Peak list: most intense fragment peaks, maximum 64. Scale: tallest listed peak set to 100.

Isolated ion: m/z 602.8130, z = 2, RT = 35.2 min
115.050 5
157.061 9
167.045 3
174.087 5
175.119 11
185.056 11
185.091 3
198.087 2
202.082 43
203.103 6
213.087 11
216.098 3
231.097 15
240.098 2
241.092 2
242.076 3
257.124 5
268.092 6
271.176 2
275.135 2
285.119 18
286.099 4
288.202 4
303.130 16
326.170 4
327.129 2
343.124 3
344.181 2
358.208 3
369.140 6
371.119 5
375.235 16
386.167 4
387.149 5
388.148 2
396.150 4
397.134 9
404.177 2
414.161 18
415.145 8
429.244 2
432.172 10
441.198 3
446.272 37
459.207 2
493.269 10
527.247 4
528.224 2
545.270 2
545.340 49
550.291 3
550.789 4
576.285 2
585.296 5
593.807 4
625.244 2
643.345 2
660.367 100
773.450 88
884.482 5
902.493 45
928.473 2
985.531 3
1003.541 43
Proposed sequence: SNTEIDVASLR (prob. 99%)
Formula: C49H85N15O20
Theoretical neutral mass: 1203.6095 Da
Error: +1.6 ppm
Matched intensity: 87%
From protein: Adenosylhomocysteinase 3 (AHCYL2, Q96HN2)
Species: Homo sapiens
Residues the ladder does not order: S1-N2
Ions assigned:
175.119 y(1) +R
288.202 y(2) +L
375.235 y(3) +S
446.272 y(4) +A
545.340 y(5) +V
660.367 y(6) +D
773.450 y(7) +I
902.493 y(8) +E
1003.541 y(9) +T
202.082 b(2) +SN
303.130 b(3) +T
432.172 b(4) +E
271.176 y(2)-NH3
358.208 y(3)-NH3
429.244 y(4)-NH3
643.345 y(6)-NH3
884.482 y(8)-H2O
985.531 y(9)-H2O
493.269 y(9)-H2O^2+
550.291 y(10)-H2O^2+
185.056 b(2)-NH3
285.119 b(3)-H2O
286.099 b(3)-NH3
414.161 b(4)-H2O
415.145 b(4)-NH3
527.247 b(5)-H2O
528.224 b(5)-NH3
174.087 a(2)
275.135 a(3)
404.177 a(4)
593.807 precursor-H2O^2+
198.087 internal-NT-H2O
203.103 internal-TE-CO
213.087 internal-TE-H2O
216.098 internal-NT
231.097 internal-TE
326.170 internal-TEI-H2O
344.181 internal-TEI
459.207 internal-TEID
550.789 y(10)-H2O^2+ 13C

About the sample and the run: Taxonomy: Homo sapiens. Fragmentation technique: HCD.